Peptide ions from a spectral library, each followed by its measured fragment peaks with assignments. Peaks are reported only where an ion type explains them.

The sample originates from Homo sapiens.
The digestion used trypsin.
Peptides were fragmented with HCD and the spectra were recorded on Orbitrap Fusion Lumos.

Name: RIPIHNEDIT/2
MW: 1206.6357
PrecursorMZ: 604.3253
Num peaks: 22
110.071 5 H immonium
242.197 3 a2
244.093 3 NE internal
270.192 6 b2
309.198 7 b5 2+
359.120 6 NED internal
366.219 12 b6 2+
430.741 13 b7 2+
452.335 5 a4
479.249 2 b8-H2O 2+
479.742 11 b8-NH3 2+
480.330 12 b4
488.254 100 b8 2+
496.179 4 HNED internal
544.797 10 b9 2+
589.393 3 a5
617.389 14 b5
706.316 3 PIHNED internal
728.322 3 y6
731.431 2 b6
938.459 2 y8
975.501 14 b8
Reliability: 0.99

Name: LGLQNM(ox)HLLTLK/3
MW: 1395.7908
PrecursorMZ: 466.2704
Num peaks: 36
129.102 22 y1-H2O
130.086 13 y1-NH3
143.118 25 a2
147.113 27 y1
171.112 20 b2
242.150 7 LQ internal
260.197 17 y2
299.171 5 GLQ internal
361.245 23 y3
409.569 4 y10 3+
436.257 4 y7 2+
474.329 16 y4
493.278 10 y8 2+
525.309 8 y9-CH4SO 2+
548.303 24 y9-H2O 2+
548.797 42 y9-NH3 2+
557.308 17 y9 2+
560.297 4 b10-H2O 2+
581.850 10 y10-CH4SO 2+
587.413 12 y5
610.362 40 y11-CH4SO 2+
613.850 22 y10 2+
633.850 14 y11-NH3 2+
642.361 100 y11 2+
724.472 17 y6
807.509 6 y7-CH4SO
810.392 9 b7
859.477 4 b8-CH4SO
871.506 6 y7
921.552 13 y8-CH4SO
923.477 11 b8
985.550 22 y8
1096.586 4 y9-NH3
1113.608 5 y9
1119.597 5 b10-H2O
1137.609 5 b10
Reliability: 0.99

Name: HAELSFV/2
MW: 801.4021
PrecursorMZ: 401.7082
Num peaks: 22
102.055 2 E immonium
110.071 22 H immonium
118.086 38 y1
120.081 100 F immonium
181.108 9 a2
201.087 2 AE internal
201.123 2 LS internal
209.103 44 b2
215.139 3 EL-CO internal
243.134 3 EL internal
265.155 9 y2
320.135 18 b3-H2O
338.146 22 b3
423.235 4 a4
433.219 2 b4-H2O
451.229 13 b4
510.267 4 a5
520.251 32 b5-H2O
538.262 16 b5
657.334 3 a6
667.318 4 b6-H2O
685.328 2 b6
Reliability: 0.95

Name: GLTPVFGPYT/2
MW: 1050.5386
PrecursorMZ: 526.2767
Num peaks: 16
102.055 24 y1-H2O
120.065 58 y1
120.081 99 F immonium
136.075 100 Y immonium
143.118 67 a2
171.112 84 b2
254.150 28 b3-H2O
272.160 43 b3
318.144 28 GPY internal
380.182 44 y3
419.192 25 y4-H2O
437.204 35 y4
584.270 32 y5
654.362 35 b7-H2O
661.330 28 PVFGPY internal
780.390 52 y7
Reliability: 0.99

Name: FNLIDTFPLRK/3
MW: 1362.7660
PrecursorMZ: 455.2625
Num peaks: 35
120.081 100 F immonium
129.102 7 y1-H2O
147.113 2 y1
183.149 3 PL-CO internal
199.180 14 LI-CO internal
200.139 13 y3-NH3 2+
201.123 3 ID-CO internal
211.144 3 PL internal
217.082 3 DT internal
227.175 3 LI internal
228.134 8 NL internal
229.118 5 ID internal
234.123 3 a2
245.092 7 b2-NH3
257.179 9 y4 2+
262.118 18 b2
303.213 3 y2
330.713 3 y5 2+
341.218 3 NLI internal
342.202 2 LID internal
367.243 2 PLR internal
375.202 6 b3
416.297 6 y3
438.750 6 y7 2+
495.292 5 y8 2+
496.324 3 y4-NH3
513.350 66 y4
551.833 2 y9 2+
603.311 2 b5
660.419 13 y5
761.466 17 y6
858.481 4 y7-H2O
859.471 3 y7-NH3
876.492 37 y7
989.575 10 y8
Reliability: 0.99

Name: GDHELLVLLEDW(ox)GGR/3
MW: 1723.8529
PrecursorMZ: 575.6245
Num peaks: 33
175.119 5 y1
185.165 6 LV-CO internal
199.180 12 LL-CO internal
213.159 4 LV internal
215.139 7 EL-CO internal
227.175 8 LL internal
232.140 4 y2
243.134 8 EL internal
289.162 26 y3
358.161 3 LED internal
382.701 4 b7 2+
424.698 6 y7 2+
439.157 8 b4
439.242 7 b8 2+
491.235 30 y4
524.246 3 a5
552.241 21 b5
606.263 50 y5
637.331 6 a6
647.313 4 b6-H2O
665.325 54 b6
717.293 12 y6-H2O
735.304 95 y6
736.397 7 a7
746.383 6 b7-H2O
764.393 100 b7
830.377 4 y7-H2O
848.387 57 y7
849.484 5 a8
859.463 4 b8-H2O
877.477 72 b8
961.471 21 y8
990.560 7 b9
Reliability: 0.90